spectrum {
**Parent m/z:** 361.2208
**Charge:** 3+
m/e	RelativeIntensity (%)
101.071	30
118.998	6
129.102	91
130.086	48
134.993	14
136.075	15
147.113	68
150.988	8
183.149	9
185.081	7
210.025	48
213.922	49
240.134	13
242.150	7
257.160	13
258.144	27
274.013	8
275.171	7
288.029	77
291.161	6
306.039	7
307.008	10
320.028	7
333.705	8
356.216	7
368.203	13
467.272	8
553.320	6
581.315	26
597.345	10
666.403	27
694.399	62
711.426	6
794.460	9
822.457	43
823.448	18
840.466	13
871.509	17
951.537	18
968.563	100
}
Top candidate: LPNRVNLQK (99%)
Calculated mass: 1080.6404 Da
Error: +0.2 ppm
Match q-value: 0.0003
From protein: Slr1102 protein (slr1102, P72746)
Observed mass: 1080.641 Da
Peak identities: immonium Q = 101.07; y1-H2O = 129.10; y1-NH3 = 130.09; y1 = 147.11; a2 = 183.15; y2-H2O = 257.16; y2-NH3 = 258.14; y2 = 275.17; internal-PNR = 368.20; internal-PNRV = 467.27; internal-PNRVN = 581.32; a6 = 666.40; b6 = 694.40; y7 = 871.51; y8-NH3 = 951.54; y8 = 968.56

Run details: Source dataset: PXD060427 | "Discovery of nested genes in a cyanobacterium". The sample was obtained from Synechocystis sp. PCC 6803. Experimental condition: strain: PCC 6803 wild type; material: cells; genotype: wild type carrying rhamnose-inducible FLAG-tagged protein plasmid; medium: CD medium, high-density cultivation; time: 24 h after rhamnose induction; extract: anti-FLAG co-immunoprecipitation eluate. Proteolytic enzyme: trypsin. For these measurements the instrument was Q Exactive HF. The peak lists were processed by MaxQuant, which moves fragments of known charge to their 1+ m/z.